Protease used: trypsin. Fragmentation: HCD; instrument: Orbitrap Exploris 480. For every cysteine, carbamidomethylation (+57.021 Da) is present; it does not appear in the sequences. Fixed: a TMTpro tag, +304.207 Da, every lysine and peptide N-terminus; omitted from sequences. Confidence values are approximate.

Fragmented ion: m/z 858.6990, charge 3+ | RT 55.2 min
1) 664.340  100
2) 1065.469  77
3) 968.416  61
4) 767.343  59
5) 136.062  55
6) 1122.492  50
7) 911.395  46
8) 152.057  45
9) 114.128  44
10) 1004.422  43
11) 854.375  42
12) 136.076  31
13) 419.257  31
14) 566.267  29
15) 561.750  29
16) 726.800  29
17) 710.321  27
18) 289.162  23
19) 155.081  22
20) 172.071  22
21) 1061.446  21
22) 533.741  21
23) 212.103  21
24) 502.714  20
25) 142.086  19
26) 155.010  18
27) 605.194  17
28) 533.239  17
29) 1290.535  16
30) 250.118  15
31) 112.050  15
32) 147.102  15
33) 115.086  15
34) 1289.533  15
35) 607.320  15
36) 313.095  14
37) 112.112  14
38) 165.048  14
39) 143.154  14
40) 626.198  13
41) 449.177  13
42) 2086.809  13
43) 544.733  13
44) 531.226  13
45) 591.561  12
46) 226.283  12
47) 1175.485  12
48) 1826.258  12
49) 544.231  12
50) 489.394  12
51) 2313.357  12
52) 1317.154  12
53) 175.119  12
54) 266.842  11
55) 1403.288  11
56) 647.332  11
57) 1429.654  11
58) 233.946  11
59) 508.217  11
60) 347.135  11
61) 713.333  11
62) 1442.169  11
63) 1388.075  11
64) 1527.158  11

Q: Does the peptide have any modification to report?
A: Yep: phosphorylation on Y6.

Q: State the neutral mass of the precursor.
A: The value is 2573.075 Da, the product of (m/z − 1.00728) and 3.

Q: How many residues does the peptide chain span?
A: 25 residues.

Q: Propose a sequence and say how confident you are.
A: NMGGPY(+79.97)GGGNYGPGGSGGSGGYGGR (99%)

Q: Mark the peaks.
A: y1 (175.119); y3 (289.162); y6 (566.267); y8 (710.321); y9 (767.343); y10 (854.375); y11 (911.395); y12 (968.416); y13 (1065.469); y13^2+ (533.239); y14 (1122.492); y14^2+ (561.750); b1 (419.257); b3 (607.320); b4 (664.340); b6 (1004.422); b7 (1061.446); b9 (1175.485); b10 (1289.533); GP internal (155.081); GN internal (172.071); GGP internal (212.103); PY(+79.97)GGGN internal (626.198); imm(Y) (136.076); y13^2+ isotope (533.741); b10 isotope (1290.535)

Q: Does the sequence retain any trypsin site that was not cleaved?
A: Zero missed sites.

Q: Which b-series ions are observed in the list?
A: b1, b3, b4, b6, b7, b9 and b10.

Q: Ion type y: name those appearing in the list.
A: y1, y3, y6, y8, y9, y10, y11, y12, y13 and y14.